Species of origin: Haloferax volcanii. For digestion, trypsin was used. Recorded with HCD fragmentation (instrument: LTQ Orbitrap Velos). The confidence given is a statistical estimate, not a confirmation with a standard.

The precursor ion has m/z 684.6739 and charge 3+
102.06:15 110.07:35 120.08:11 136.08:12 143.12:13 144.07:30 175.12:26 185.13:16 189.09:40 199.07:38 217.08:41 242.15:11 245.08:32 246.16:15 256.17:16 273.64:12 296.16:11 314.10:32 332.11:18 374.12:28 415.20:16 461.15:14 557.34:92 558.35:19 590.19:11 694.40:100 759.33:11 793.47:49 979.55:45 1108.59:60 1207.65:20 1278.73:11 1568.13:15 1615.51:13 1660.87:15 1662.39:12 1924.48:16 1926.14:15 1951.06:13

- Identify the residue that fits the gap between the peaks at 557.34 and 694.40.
  The spacing of 137.06 matches histidine (H), whose residue mass is 137.06.

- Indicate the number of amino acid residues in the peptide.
  Peptide length = 18 residues.

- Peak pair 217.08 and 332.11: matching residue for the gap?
  The gap is 115.03, which matches aspartate (D), residue mass 115.03.

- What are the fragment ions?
  175.12 (y(1) +R) | 557.34 (y(5)) | 694.40 (y(6) +H) | 793.47 (y(7) +V) | 979.55 (y(8) +W) | 1108.59 (y(9) +E) | 1207.65 (y(10) +V) | 217.08 (b(2) +DT) | 332.11 (b(3) +D) | 461.15 (b(4) +E) | 199.07 (b(2)-H2O) | 314.10 (b(3)-H2O) | 189.09 (a(2)) | 185.13 (int(LA)) | 242.15 (int(AAV)) | 245.08 (int(DE)) | 256.17 (int(LAA)) | 374.12 (int(DEE)) | 415.20 (int(VEW)) | 102.06 (E immonium) | 110.07 (H immonium)

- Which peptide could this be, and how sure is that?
  - DTDEELAAVEWVHPTAIR, 99%